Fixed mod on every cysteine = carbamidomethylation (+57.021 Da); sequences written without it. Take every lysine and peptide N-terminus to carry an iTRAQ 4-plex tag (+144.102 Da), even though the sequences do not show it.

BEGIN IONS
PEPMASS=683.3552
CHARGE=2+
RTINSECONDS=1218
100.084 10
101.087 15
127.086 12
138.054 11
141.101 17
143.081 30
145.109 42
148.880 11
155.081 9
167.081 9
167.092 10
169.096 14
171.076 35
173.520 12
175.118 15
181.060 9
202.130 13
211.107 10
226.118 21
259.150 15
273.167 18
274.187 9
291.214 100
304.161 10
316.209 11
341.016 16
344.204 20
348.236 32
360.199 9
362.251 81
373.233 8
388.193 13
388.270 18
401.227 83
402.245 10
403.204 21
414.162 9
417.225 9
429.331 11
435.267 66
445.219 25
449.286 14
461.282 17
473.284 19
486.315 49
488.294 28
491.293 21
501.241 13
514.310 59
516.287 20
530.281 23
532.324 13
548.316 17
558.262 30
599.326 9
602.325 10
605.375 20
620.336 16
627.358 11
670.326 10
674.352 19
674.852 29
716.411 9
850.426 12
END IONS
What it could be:
  NSGLTEEEAK - 0.99
Chemical formula: C51[13C]6H96N14[15N]2O22
Precursor error: -5.0 ppm
Explained intensity: 33%
Cleavages seen: 7 of 9
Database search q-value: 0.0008
Source protein: Complement component C6 (C6, P13671)
Species: Homo sapiens
Residues whose order the peaks leave open: S2-G3, T5-E6
Ions assigned:
145.109 cleaved tag
259.150 b1
274.187 y1-NH3
291.214 y1
362.251 y2
403.204 b3
473.284 y3-H2O
488.294 a4
491.293 y3
516.287 b4
599.326 b5-H2O
602.325 y4-H2O
620.336 y4
674.352 precursor-H2O++
674.852 precursor-H2O++ 13C
850.426 y6

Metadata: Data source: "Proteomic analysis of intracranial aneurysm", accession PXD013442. Organism of origin: Homo sapiens. Conditions of this sample: material: brain vessel tissue; groups in itraq mix: control and three intracranial aneurysm subgroups (pooled). Enzyme used for proteolysis: trypsin. Which instrument and fragmentation? LTQ Orbitrap and HCD.